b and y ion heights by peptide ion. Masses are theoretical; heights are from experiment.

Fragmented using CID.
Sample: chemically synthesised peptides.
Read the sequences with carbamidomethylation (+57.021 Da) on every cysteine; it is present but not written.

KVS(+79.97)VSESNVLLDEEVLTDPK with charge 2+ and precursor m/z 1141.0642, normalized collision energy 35
359.193	80	y3
395.169	50	b3
460.240	200	y4
494.237	50	b4
562.273	20	b10^2
573.324	220	y5
579.798	30	y10^2
581.269	40	b5
636.340	90	y11^2
672.393	190	y6
676.329	50	b12^2
710.312	130	b6
740.850	110	b13^2
742.896	140	y13^2
786.412	40	y14^2
797.344	340	b7
801.435	240	y7
805.371	90	b14^2
850.933	90	y15^2
854.906	60	b15^2
894.449	210	y16^2
911.387	190	b8
930.478	689	y8
943.983	20	y17^2
961.972	120	b17^2
1010.455	490	b9
1027.482	180	y18^2
1045.505	799	y9
1068.011	180	b19^2
1077.017	579	y19^2
1123.539	639	b10
1158.589	470	y10
1236.624	320	b11
1271.673	999	y11
1351.651	340	b12
1370.741	220	y12
1480.693	70	b13
1484.784	290	y13
1571.816	539	y14
1609.736	100	b14
1700.859	200	y15
1708.804	140	b15
1787.891	799	y16
1821.888	170	b16
1886.959	190	y17
1922.936	230	b17

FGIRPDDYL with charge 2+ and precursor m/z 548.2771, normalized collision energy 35
205.097	20	b2
295.165	120	y2
318.181	10	b3
401.198	40	b7^2
446.232	10	y7^2
474.282	220	b4
482.730	999	b8^2
525.219	190	y4
571.335	10	b5
622.272	140	y5
686.362	50	b6
778.373	80	y6
801.389	230	b7
891.457	30	y7
948.479	20	y8
964.452	450	b8

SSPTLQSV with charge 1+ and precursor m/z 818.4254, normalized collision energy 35
333.177	80	y3
373.172	10	b4
446.261	30	y4
486.256	130	b5
614.314	340	b6
644.361	999	y6
701.346	280	b7

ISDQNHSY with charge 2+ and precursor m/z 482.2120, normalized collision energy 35
182.081	100	y1
201.123	320	b2
269.113	110	y2
316.150	60	b3
348.159	30	b6^2
382.154	160	y6^2
391.675	180	b7^2
406.172	60	y3
425.670	130	y7^2
444.209	70	b4
520.215	150	y4
558.252	20	b5
648.274	140	y5
695.311	120	b6
763.301	999	y6
782.343	90	b7
850.333	799	y7

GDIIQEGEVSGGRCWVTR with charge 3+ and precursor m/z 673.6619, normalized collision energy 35
286.140	110	b3
399.224	130	b4
439.227	20	y6^2
467.737	20	y7^2
496.248	100	y8^2
527.282	50	b5
539.764	80	y9^2
589.298	80	y10^2
649.820	10	b13^2
653.820	50	y11^2
656.325	120	b6
682.330	250	y12^2
713.346	10	b7
729.836	10	b14^2
746.852	390	y13^2
810.881	999	y14^2
867.423	460	y15^2
923.965	40	y16^2
941.457	30	b9
1028.490	20	b10

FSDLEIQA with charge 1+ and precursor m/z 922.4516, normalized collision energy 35
331.198	30	y3
350.135	20	b3
460.240	20	y4
463.219	60	b4
573.324	20	y5
592.261	300	b5
688.351	10	y6
705.345	999	b6
775.383	20	y7
833.404	949	b7

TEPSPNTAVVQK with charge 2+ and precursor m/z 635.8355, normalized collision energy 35
231.098	20	b2
428.748	40	y8^2
512.235	40	b5
520.790	999	y10^2
856.489	60	y8
1040.573	140	y10

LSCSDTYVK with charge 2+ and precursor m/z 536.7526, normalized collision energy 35
201.123	180	b2
246.181	30	y2
356.679	20	y6^2
361.154	50	b3
409.245	30	y3
436.695	979	y7^2
448.186	20	b4
480.211	260	y8^2
510.292	110	y4
563.213	50	b5
625.319	110	y5
664.261	10	b6
712.351	500	y6
827.324	30	b7
872.382	999	y7
926.392	80	b8
959.414	300	y8

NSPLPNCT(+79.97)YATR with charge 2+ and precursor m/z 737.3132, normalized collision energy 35
299.135	40	b3
347.204	30	y3
412.219	50	b4
509.272	10	b5
510.267	30	y4
531.707	170	y8^2
588.249	130	y9^2
623.315	20	b6
636.776	999	y10^2
680.292	110	y11^2
691.281	20	y5
851.312	20	y6
964.359	40	b8
965.355	20	y7
1062.407	430	y8
1175.491	10	y9
1272.544	30	y10